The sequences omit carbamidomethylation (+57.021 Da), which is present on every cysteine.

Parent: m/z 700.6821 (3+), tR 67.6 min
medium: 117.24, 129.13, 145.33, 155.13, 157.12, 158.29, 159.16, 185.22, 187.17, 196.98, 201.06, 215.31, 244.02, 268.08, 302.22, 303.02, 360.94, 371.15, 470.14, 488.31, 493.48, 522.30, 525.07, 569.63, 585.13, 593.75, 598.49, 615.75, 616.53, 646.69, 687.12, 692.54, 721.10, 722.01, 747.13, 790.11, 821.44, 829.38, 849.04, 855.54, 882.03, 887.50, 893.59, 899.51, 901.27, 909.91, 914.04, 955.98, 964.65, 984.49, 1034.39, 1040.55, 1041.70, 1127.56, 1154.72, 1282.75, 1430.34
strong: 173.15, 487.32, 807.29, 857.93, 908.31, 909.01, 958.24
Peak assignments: y1-H2O at 129.13, b2-H2O at 155.13, immonium W at 159.16, b2 at 173.15, y4 at 487.32, y11++ at 692.54, y12++ at 721.10, y14++ or b15++ at 807.29, y7 at 893.59, y16++ at 908.31, y17++ at 964.65, y8 at 1040.55, y8 isotope at 1041.70, y10 at 1282.75
Putative peptide: ATITTGDGTEIFYKDWGPK [secure]
Modifications: none
Molecular formula: C96H142N22O31
Mass error: +1.6 ppm
Share of listed intensity explained: 36%
Stretches of unproven order: A1-T2, T4-D7, E10-I11, Y13-D15, W16-K19

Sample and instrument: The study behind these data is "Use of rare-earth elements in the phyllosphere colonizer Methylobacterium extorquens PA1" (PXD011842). Organism: Methylorubrum extorquens PA1. Recorded for this sample: strain: PA1; material: bacterial cells; setting: in planta (Arabidopsis thaliana phyllosphere). The enzyme used for digestion was trypsin. Fragment spectra were generated by HCD and measured on Orbitrap Fusion. Fragment m/z values are accurate only to about 0.5.